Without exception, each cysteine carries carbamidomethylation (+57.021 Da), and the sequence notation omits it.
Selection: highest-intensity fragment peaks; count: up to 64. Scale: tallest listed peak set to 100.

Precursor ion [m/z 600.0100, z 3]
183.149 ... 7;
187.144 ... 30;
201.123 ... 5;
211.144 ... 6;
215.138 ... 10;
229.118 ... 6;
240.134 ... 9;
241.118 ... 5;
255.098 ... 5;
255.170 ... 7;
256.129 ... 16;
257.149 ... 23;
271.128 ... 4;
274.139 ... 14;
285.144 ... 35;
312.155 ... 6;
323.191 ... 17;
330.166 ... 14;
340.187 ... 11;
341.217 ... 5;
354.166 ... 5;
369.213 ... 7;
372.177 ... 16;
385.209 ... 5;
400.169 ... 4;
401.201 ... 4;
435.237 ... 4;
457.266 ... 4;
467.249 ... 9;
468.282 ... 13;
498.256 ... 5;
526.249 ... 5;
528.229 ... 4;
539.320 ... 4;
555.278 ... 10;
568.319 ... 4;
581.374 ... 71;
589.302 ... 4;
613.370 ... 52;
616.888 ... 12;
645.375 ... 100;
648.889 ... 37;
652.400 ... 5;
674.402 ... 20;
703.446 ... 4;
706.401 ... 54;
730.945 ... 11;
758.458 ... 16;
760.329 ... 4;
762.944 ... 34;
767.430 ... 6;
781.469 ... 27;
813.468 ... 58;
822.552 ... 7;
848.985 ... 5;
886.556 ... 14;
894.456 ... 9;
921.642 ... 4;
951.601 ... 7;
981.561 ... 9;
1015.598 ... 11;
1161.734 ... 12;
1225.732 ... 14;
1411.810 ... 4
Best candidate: TATLDAPLEKIPLLM[+15.9949]R
Confidence: very strong
PTMs: oxidation on M15; Formula: C80H140N20O24S; Error: +0.6 ppm; Intensity explained: 79%; Bond coverage: 11 of 15; Protein match: alpha-glucosidase (CTHT_0064960, G0SG42); Protein's organism: Chaetomium thermophilum; Measured neutral mass: 1797.008 Da
Annotation: 183.149: internal PL-CO | 187.144: internal TL-CO | 201.123: internal LD-CO | 211.144: internal PL | 215.138: internal TL | 229.118: internal LD | 256.129: b3-H2O | 274.139: b3 | 312.155: internal TLD-H2O | 323.191: y5^2+ | 330.166: internal TLD | 340.187: internal PLE | 369.213: b4-H2O | 401.201: internal ATLD | 435.237: y3 | 468.282: internal PLEK | 555.278: b6-H2O | 568.319: b11-H2O^2+ | 581.374: y5-CH4SO | 613.370: y10^2+ | 616.888: y11-CH4SO^2+ | 645.375: y5 | 648.889: y11^2+ | 674.402: y12-CH4SO^2+ | 706.401: y12^2+ | 730.945: y13-CH4SO^2+ | 758.458: y6 | 762.944: y13^2+ | 781.469: y14-CH4SO^2+ | 813.468: y14^2+ | 822.552: y7-CH4SO | 848.985: y15^2+ | 886.556: y7 | 894.456: b9-H2O | 951.601: y8-CH4SO | 1015.598: y8 | 1161.734: y10-CH4SO | 1225.732: y10

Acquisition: The sample was sourced from Thermochaetoides thermophila. enzyme=trypsin. Instrument: Orbitrap Fusion Lumos (fragmentation by HCD).